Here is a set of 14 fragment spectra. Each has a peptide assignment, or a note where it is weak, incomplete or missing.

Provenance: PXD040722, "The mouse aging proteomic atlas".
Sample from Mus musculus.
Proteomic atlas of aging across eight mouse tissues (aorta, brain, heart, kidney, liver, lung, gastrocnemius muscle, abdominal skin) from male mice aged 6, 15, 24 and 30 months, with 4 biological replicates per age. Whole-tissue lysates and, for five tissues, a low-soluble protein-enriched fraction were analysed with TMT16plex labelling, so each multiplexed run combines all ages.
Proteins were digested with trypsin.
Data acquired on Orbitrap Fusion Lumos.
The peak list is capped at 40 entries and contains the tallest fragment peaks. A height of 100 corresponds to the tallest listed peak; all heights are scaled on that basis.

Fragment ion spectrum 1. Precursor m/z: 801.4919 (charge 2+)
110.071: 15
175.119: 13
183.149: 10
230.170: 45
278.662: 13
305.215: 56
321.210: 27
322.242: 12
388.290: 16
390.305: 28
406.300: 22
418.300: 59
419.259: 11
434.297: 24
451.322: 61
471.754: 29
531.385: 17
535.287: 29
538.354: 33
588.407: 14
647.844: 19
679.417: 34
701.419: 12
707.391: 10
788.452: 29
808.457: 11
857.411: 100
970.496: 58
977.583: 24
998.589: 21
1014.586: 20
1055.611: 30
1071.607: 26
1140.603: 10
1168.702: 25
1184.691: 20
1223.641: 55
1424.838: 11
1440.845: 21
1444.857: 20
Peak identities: 451.322 [y1], 538.354 [y2], 701.419 [y3], 788.452 [y4], 1014.586 [y6], 1071.607 [y7], 1184.691 [y8], 418.300 [b1], 531.385 [b2], 588.407 [b3], 434.297 [y1-NH3], 390.305 [a1], 305.215 [tag ion]
Rank 1: [TMTpro]-ILGP[Oxidation]LSYSK[TMTpro]
ID confidence: medium
Other candidates: nothing close

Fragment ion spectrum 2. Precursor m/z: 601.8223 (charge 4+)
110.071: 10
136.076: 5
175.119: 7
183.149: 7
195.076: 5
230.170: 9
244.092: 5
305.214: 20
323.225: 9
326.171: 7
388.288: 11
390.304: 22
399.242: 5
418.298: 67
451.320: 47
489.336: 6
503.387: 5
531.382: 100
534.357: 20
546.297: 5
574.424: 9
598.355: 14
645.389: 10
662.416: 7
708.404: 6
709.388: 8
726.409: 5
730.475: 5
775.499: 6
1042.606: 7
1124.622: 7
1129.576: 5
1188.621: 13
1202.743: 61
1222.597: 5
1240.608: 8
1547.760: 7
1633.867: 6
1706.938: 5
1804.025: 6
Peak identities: 451.320 [y1], 598.355 [y2], 726.409 [y3], 418.298 [b1], 531.382 [b2], 730.475 [b4], 1240.608 [b9], 534.357 [y2-CH4SO], 662.416 [y3-CH4SO], 708.404 [y3-H2O], 709.388 [y3-NH3], 775.499 [y4-CH4SO], 1222.597 [b9-H2O], 1547.760 [b12-H2O], 390.304 [a1], 503.387 [a2], 574.424 [a3], 244.092 [int(QD)], 326.171 [int(PID)], 305.214 [tag ion]
Rank 1: [TMTpro]-ILAQDGEGQPIDIQM[Oxidation]K[TMTpro], carrying an aluminium ion in place of three protons (+23.958 Da) at an undetermined site
ID confidence: low
Other candidates: nothing close

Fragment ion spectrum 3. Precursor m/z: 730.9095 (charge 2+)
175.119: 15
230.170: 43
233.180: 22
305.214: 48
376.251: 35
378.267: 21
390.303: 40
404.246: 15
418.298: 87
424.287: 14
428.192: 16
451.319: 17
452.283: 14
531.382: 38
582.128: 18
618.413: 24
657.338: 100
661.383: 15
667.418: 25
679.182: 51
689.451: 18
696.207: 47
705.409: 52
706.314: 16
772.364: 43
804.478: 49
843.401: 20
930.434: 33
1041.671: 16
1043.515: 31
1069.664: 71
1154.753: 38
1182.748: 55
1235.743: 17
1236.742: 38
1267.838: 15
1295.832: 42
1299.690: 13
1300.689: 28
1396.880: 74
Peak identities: 451.319 [y1], 657.338 [y3], 772.364 [y4], 843.401 [y5], 930.434 [y6], 1043.515 [y7], 418.298 [b1], 531.382 [b2], 618.413 [b3], 689.451 [b4], 804.478 [b5], 390.303 [a1], 305.214 [tag ion]
Rank 1: [+304.2071]-IISAN[+0.9840]GC[+45.9877]K[+304.2071]
ID confidence: fairly high
Other candidates: nothing close
Source protein: Sodium/potassium-transporting ATPase subunit alpha-1 (Atp1a1, Q8VDN2); Position in protein: 205-212

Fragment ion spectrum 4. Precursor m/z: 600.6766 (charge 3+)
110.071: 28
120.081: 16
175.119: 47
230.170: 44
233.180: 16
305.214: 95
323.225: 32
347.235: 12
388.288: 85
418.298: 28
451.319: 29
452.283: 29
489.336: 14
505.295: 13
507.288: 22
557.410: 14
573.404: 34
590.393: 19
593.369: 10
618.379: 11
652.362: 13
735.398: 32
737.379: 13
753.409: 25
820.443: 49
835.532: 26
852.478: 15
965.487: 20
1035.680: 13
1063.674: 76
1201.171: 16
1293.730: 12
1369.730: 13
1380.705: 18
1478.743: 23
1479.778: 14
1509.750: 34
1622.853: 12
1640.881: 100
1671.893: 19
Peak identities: 175.119 [y1], 835.532 [y4], 1293.730 [y8], 507.288 [b1], 737.379 [b3], 965.487 [b5], 590.393 [y2-NH3], 305.214 [tag ion]
Rank 1: [TMTpro]-W[Oxidation]TELDEVK[TMTpro]R
ID confidence: low
Other candidates: nothing close

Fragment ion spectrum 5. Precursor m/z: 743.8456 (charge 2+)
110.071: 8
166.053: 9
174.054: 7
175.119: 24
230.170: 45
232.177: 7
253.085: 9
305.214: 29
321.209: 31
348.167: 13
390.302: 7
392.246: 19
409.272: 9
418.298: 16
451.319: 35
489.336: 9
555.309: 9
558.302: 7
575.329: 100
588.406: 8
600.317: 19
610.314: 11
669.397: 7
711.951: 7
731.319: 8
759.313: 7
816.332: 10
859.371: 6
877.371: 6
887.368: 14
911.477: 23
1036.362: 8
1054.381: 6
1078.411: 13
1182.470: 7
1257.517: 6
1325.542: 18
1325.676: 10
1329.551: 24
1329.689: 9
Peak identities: 451.319 [y1], 600.317 [y2], 877.371 [y5], 392.246 [b1], 610.314 [b2], 759.313 [b3], 816.332 [b4], 887.368 [b5], 1036.362 [b6], 1078.411 [y6-NH3], 731.319 [a3], 859.371 [a5], 305.214 [tag ion]
Rank 1: [+304.2071]-SW[+31.9898]C[+45.9877]GAC[+45.9877]K[+304.2071]
ID confidence: low
Other candidates: nothing close

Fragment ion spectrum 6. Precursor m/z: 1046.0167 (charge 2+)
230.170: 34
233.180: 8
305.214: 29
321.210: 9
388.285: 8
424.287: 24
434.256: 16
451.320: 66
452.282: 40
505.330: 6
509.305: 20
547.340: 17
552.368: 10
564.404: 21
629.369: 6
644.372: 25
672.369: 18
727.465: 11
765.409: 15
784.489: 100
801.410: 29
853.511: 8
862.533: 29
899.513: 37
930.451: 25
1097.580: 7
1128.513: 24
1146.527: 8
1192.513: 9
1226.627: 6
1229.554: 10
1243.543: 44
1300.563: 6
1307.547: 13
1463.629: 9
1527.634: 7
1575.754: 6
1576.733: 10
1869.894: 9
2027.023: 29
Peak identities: 451.320 [y1], 564.404 [y2], 727.465 [y3], 784.489 [y4], 899.513 [y5], 452.282 [b1], 509.305 [b2], 672.369 [b3], 801.410 [b4], 930.451 [b5], 1192.513 [b7], 1307.547 [b8], 1527.634 [b10], 1097.580 [y7-CH4SO], 1226.627 [y8-CH4SO], 1575.754 [y11-CH4SO], 1128.513 [b7-CH4SO], 1243.543 [b8-CH4SO], 1300.563 [b9-CH4SO], 1463.629 [b10-CH4SO], 424.287 [a1], 644.372 [a3], 305.214 [tag ion]
Rank 1: [TMTpro]-FGYEEM[Oxidation]DN[Deamidated]GYLK[TMTpro]
ID confidence: high
Other candidates: nothing close
Molecular formula: C82[13C]14H141N15[15N]4O30S; Theoretical neutral mass: 2090.0164 Da; Error: +1.2 ppm; Backbone bonds with an ion: 10 of 11; Order not fixed by the main ion series: M6-D7

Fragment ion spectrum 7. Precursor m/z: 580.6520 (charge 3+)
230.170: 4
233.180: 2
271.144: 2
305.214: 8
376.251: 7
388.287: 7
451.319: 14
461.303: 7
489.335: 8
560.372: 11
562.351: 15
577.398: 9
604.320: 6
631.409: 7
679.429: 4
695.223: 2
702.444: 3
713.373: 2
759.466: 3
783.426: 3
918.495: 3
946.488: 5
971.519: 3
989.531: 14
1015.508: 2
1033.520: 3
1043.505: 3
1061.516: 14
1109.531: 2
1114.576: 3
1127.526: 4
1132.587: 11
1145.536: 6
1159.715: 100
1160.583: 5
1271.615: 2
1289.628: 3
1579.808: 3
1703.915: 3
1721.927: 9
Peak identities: 451.319 [y1], 679.429 [y3], 1109.531 [y7], 376.251 [b1], 489.335 [b2], 560.372 [b3], 631.409 [b4], 702.444 [b5], 759.466 [b6], 1061.516 [b8], 1160.583 [b9], 1289.628 [b10], 562.351 [y2-H2O], 1043.505 [b8-H2O], 1271.615 [b10-H2O], 1033.520 [a8], 1132.587 [a9], 305.214 [tag ion]
Rank 1: [TMTpro]-ALAAAGYDVEK[TMTpro] with an aluminium ion in place of three protons (+23.958 Da); the site is not settled
ID confidence: fairly high
Other candidates: nothing close

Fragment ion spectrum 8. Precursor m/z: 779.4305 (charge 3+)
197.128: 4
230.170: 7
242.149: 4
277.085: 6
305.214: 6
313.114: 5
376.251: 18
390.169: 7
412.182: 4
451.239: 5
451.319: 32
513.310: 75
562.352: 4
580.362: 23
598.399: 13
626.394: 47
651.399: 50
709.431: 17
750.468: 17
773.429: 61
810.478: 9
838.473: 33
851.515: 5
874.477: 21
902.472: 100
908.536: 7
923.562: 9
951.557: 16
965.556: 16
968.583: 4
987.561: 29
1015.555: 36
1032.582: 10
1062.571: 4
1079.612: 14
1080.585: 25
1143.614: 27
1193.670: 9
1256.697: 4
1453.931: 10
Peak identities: 451.319 [y1], 580.362 [y2], 651.399 [y3], 750.468 [y4], 851.515 [y5], 908.536 [y6], 965.556 [y7], 1080.585 [y8], 1193.670 [y9], 376.251 [b1], 513.310 [b2], 626.394 [b3], 773.429 [b4], 902.472 [b5], 1015.555 [b6], 1143.614 [b7], 1256.697 [b8], 562.352 [y2-H2O], 1062.571 [y8-H2O], 709.431 [b4-CH4SO], 838.473 [b5-CH4SO], 951.557 [b6-CH4SO], 1079.612 [b7-CH4SO], 598.399 [a3], 874.477 [a5], 987.561 [a6], 242.149 [int(IQ)], 277.085 [int(M[Oxidation]E)], 390.169 [int(IM[Oxidation]E)], 305.214 [tag ion]
Rank 1: [TMTpro]-AHIM[Oxidation]EIQLN[Deamidated]GGTVAEK[TMTpro]
ID confidence: high
Other candidates: nothing close
Molecular formula: C89[13C]14H172N22[15N]4O32S; Theoretical neutral mass: 2335.2703 Da; Error: -0.3 ppm; Backbone bonds with an ion: 15 of 15; Source protein: Large ribosomal subunit protein uL3-like (Rpl3l, E9PWZ3); Position in protein: 178-193; Order not fixed by the main ion series: none

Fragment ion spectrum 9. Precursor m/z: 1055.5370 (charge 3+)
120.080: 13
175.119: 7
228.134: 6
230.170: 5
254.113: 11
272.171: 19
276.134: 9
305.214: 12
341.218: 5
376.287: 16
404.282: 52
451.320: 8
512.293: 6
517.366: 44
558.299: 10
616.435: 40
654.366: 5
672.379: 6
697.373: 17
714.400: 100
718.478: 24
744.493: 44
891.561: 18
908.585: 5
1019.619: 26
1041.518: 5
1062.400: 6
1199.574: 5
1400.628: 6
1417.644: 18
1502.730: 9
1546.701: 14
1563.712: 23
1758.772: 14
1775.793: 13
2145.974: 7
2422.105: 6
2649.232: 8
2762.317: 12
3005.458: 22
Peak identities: 175.119 [y1], 272.171 [y2], 714.400 [y6], 1563.712 [y13], 1775.793 [y15], 2145.974 [y19], 404.282 [b1], 517.366 [b2], 616.435 [b3], 744.493 [b4], 891.561 [b5], 1019.619 [b6], 512.293 [y4-NH3], 697.373 [y6-NH3], 1199.574 [y11-NH3], 1417.644 [y12-NH3], 1758.772 [y15-NH3], 376.287 [a1], 228.134 [int(VQ)], 276.134 [int(QF)], 341.218 [int(IVQ)], 120.080 [imm(F)], 305.214 [tag ion]
Rank 1: [TMTpro]-VIVQFQPSSVPDEW[Dioxidation]GTTQDGQTRPR
ID confidence: low
Other candidates: nothing close

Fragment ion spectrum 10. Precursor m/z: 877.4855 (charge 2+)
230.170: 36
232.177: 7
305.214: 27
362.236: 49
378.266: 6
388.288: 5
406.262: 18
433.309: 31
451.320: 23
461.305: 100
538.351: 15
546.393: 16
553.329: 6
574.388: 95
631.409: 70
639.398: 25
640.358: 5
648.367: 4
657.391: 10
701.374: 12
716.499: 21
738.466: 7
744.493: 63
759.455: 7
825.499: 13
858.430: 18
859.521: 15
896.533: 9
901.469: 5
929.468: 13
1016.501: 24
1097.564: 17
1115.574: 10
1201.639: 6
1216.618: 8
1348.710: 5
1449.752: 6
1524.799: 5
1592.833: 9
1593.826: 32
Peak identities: 451.320 [y1], 538.351 [y2], 639.398 [y3], 738.466 [y4], 825.499 [y5], 896.533 [y6], 1201.639 [y8], 1348.710 [y9], 406.262 [b1], 553.329 [b2], 640.358 [b3], 858.430 [b4], 929.468 [b5], 1016.501 [b6], 1115.574 [b7], 1216.618 [b8], 433.309 [y1-H2O], 1097.564 [b7-H2O], 378.266 [a1], 901.469 [a5], 305.214 [tag ion]
Rank 1: [TMTpro]-TFSW[Dioxidation]ASVTSK[TMTpro]
ID confidence: fairly high
Other candidates: nothing close
Molecular formula: C67[13C]14H126N14[15N]4O24; Theoretical neutral mass: 1752.9543 Da; Error: +1.2 ppm; Backbone bonds with an ion: 9 of 9; Source protein: Ras GTPase-activating protein-binding protein 1 (G3bp1, P97855); Position in protein: 246-255; Order not fixed by the main ion series: none

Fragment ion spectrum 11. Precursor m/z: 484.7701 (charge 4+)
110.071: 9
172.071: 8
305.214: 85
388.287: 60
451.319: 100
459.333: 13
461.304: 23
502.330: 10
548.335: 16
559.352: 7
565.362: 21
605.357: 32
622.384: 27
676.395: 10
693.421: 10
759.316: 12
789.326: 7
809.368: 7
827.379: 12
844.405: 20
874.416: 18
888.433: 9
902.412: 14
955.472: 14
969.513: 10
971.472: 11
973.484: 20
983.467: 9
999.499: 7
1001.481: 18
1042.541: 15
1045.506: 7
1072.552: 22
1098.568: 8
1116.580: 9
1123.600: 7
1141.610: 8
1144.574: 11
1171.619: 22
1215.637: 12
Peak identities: 451.319 [y1], 565.362 [y2], 622.384 [y3], 693.421 [y4], 1045.506 [b7], 1144.574 [b8], 548.335 [y2-NH3], 605.357 [y3-NH3], 676.395 [y4-NH3], 1116.580 [a8], 305.214 [tag ion]
Rank 1: [TMTpro]-TSDNSIVVVAGNK[TMTpro], carrying an aluminium ion in place of three protons (+23.958 Da) at an undetermined site
ID confidence: fairly high
Other candidates: nothing close
Source protein: Myosin-binding protein C, fast-type (Mybpc2, Q5XKE0); Position in protein: 544-556

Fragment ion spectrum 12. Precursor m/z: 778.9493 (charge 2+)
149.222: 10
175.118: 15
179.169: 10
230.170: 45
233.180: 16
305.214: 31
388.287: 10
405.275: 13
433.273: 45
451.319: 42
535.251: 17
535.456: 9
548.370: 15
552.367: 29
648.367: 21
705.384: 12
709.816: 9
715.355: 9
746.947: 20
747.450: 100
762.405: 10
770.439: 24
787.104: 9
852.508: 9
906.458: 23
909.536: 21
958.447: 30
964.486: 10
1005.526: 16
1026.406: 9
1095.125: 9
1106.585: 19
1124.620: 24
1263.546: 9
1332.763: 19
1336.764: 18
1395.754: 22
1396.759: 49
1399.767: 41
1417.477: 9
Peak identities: 451.319 [y1], 552.367 [y2], 852.508 [y6], 909.536 [y7], 1124.620 [y9], 433.273 [b1], 648.367 [b3], 705.384 [b4], 762.405 [b5], 906.458 [b7], 1005.526 [b8], 405.275 [a1], 770.439 [precursor-NH3++], 305.214 [tag ion]
Rank 1: [TMTpro]-QSQGGGSVTK[TMTpro]
ID confidence: high
Other candidates: nothing close
Molecular formula: C53[13C]14H115N15[15N]4O22; Theoretical neutral mass: 1555.8815 Da; Error: +1.6 ppm; Backbone bonds with an ion: 7 of 9; Source protein: Prelamin-A/C (Lmna, P48678); Position in protein: 408-417; Order not fixed by the main ion series: S2-Q3, G6-S7

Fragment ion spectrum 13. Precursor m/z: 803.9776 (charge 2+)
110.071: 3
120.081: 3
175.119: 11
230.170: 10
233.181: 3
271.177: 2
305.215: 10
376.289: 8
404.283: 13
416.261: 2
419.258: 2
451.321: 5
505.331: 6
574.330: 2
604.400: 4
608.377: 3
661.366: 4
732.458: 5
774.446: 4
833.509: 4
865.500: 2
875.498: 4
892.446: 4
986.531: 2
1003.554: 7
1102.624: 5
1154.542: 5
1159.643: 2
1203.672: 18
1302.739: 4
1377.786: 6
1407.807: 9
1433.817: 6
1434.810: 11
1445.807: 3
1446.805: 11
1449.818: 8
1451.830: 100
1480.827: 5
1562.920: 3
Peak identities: 175.119 [y1], 416.261 [y4], 574.330 [y6], 661.366 [y7], 774.446 [y8], 875.498 [y9], 1003.554 [y10], 1102.624 [y11], 1203.672 [y12], 404.283 [b1], 505.331 [b2], 604.400 [b3], 732.458 [b4], 833.509 [b5], 271.177 [y2-NH3], 986.531 [y10-NH3], 376.289 [a1], 305.215 [tag ion]
Rank 1: [TMTpro]-VTVQTISGTGALR
ID confidence: high
Other candidates: nothing close
Molecular formula: C63[13C]7H124N18[15N]2O22; Theoretical neutral mass: 1605.9375 Da; Error: +2.0 ppm; Backbone bonds with an ion: 9 of 12; Source protein: Aspartate aminotransferase, mitochondrial (Got2, P05202); Position in protein: 127-139; Order not fixed by the main ion series: G8-T9, G10-L12

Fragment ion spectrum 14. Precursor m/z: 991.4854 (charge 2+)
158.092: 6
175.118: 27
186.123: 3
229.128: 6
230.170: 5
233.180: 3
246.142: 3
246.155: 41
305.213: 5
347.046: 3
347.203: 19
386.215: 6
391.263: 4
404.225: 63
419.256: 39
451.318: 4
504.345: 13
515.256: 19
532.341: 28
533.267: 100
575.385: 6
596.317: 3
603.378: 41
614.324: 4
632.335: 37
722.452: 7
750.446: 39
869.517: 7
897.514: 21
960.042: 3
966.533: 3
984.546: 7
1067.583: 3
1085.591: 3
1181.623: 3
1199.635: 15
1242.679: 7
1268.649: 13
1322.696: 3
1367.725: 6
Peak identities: 175.118 [y1], 246.155 [y2], 347.203 [y3], 404.225 [y4], 533.267 [y5], 632.335 [y6], 419.256 [b1], 532.341 [b2], 603.378 [b3], 750.446 [b4], 897.514 [b5], 984.546 [b6], 1085.591 [b7], 1199.635 [b8], 158.092 [y1-NH3], 229.128 [y2-NH3], 386.215 [y4-H2O], 515.256 [y5-H2O], 614.324 [y6-H2O], 966.533 [b6-H2O], 1067.583 [b7-H2O], 1181.623 [b8-H2O], 391.263 [a1], 504.345 [a2], 575.385 [a3], 722.452 [a4], 869.517 [a5], 305.213 [tag ion]
Rank 1: [+304.2071]-NIAFFSTNC[+45.9877]VEGTAR via the M+2 peak
ID confidence: fairly high
Other candidates: nothing close
Source protein: Sodium/potassium-transporting ATPase subunit alpha-1 (Atp1a1, Q8VDN2); Position in protein: 241-255